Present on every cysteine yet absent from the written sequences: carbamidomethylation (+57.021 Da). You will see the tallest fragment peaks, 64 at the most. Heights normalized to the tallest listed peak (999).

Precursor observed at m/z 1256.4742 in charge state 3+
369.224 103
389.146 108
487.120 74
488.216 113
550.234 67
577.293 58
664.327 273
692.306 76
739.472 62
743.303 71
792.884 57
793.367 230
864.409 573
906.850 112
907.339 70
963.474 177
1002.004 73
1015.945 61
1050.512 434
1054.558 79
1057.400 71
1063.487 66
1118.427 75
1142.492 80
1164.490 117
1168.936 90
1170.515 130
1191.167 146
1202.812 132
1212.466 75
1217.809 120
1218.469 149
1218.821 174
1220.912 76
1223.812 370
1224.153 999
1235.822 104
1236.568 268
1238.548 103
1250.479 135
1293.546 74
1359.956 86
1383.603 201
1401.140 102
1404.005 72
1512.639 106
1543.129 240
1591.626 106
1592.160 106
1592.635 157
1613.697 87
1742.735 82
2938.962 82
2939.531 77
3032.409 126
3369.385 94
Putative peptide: GFS[Phospho]DVS[Phospho]GEENANREEEDETEM[Oxidation]GESVAESSSLDR [fairly high, 90%]
Modifications: phosphorylation on S3, phosphorylation on S6 and oxidation on M21
Backbone bonds with an ion: 14 of 32
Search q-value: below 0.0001
Measured neutral mass: 3766.401 Da
Ion assignments: 1224.153 = parent-H3PO4+++ iso1, 864.409 = y8, 1050.512 = y10, 1223.812 = parent-H3PO4+++, 664.327 = y6, 1236.568 = y12, 793.367 = y7, 1383.603 = y13, 963.474 = y9, 1250.479 = parent-H2O+++, 488.216 = b5-H3PO4, 389.146 = b4-H3PO4, 1512.639 = y14, 1592.160 = y29-H3PO4++, 1591.626 = y28++, 1613.697 = y15, 1742.735 = y16, 692.306 = y13++, 1293.546 = y23++, 487.120 = b4, 577.293 = y5

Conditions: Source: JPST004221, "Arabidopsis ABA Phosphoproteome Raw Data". Species sampled: Arabidopsis thaliana. Sample details: strain: Col-0; genotype: wild type; material: root; treatment: abscisic acid (ABA); dose: 50 µM; time: 0 min; extract: phosphopeptide enrichment (HAMMOC). Digestion protease: trypsin. These are HCD spectra acquired on Q Exactive.